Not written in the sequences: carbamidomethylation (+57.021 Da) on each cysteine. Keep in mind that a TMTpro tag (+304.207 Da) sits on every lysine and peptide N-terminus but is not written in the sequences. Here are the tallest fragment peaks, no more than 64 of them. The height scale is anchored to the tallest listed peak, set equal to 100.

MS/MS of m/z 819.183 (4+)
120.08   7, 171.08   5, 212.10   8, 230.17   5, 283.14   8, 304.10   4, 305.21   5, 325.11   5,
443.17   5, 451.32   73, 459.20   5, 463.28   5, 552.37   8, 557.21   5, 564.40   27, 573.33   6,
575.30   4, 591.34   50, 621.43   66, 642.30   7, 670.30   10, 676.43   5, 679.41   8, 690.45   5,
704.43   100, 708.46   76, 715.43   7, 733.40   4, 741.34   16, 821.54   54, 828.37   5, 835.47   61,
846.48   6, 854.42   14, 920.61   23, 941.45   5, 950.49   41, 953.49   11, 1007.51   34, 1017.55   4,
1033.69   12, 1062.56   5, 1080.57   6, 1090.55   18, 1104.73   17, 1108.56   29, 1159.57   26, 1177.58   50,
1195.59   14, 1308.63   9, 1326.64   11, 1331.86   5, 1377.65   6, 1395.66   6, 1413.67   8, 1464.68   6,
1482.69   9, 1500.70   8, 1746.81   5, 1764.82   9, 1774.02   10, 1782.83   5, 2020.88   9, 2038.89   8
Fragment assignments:
ion	m/z
y1	451.32
y2	564.40
y3	621.43
y4	708.46
y5	821.54
y6	920.61
y7	1033.69
y8	1104.73
y11	1331.86
y15	1774.02
b2	463.28
b3	591.34
b4	704.43
b5	835.47
b6	950.49
b7	1007.51
b8	1108.56
b9	1195.59
b10	1326.64
b11	1413.67
b12	1500.70
b15	1782.83
y4-H2O	690.45
b3-H2O	573.33
b8-H2O	1090.55
b9-H2O	1177.58
b10-H2O	1308.63
b11-H2O	1395.66
b12-H2O	1482.69
b15-H2O	1764.82
b18-H2O	2038.89
a4	676.43
a8	1080.57
int PN	212.10
int PNA	283.14
int MN[Deamidated]G	304.10
int PNAC	443.17
int PNACGG	557.21
whole tag	305.21
Candidate sequences:
  GTQLMN[Deamidated]GTSMSSPNACGGIALVLSGLK - 99%
Modified residues: deamidation on N6 | Elemental formula: C126[13C]14H239N33[15N]4O45S3 | Share of listed intensity explained: 82% | Bonds covered: 21 of 26 | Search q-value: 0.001 | Source protein: Tripeptidyl-peptidase 2 (Tpp2, Q64560) | Species: Rattus norvegicus

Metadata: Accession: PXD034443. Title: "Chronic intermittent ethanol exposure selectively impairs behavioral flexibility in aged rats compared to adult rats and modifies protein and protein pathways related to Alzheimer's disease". The analysed material came from Rattus norvegicus. Experimental condition: material: hippocampus; time: young adult (8 weeks old at start); tmt mix: ethanol gavage and water gavage rats; fraction: 15. Protein cleavage by trypsin. For these measurements the instrument was Q Exactive HF.